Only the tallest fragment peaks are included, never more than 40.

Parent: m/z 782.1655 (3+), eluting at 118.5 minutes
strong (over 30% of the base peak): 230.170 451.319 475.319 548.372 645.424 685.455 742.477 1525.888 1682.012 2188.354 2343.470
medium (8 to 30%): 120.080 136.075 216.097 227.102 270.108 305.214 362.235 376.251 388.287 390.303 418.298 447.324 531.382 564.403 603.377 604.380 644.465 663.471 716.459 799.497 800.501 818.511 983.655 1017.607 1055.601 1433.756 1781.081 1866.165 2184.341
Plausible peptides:
1. [TMTpro]-ILISLRPQELVDVIK[TMTpro] (good, 90%)
Modifications: a TMTpro tag on the N-terminus and a TMTpro tag on K15; Molecular formula: C96[13C]14H192N22[15N]4O28; Calculated monoisotopic mass: 2343.4750 Da; Precursor mass error: -0.2 ppm; Intensity explained: 27%; Bonds covered: 6 of 14; Precursor neutral mass: 2343.475 Da
Identified fragments:
1682.01	b12
451.32	y1
418.30	b1
305.21	whole tag
1781.08	b13
531.38	b2
663.47	y3
564.40	y2
644.47	b3
390.30	a1
983.66	b6-NH3

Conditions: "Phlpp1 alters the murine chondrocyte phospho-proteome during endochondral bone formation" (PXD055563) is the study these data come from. In terms of species, the sample is from Mus musculus. The enzyme used for digestion was trypsin. MS/MS acquired on Orbitrap Fusion Lumos.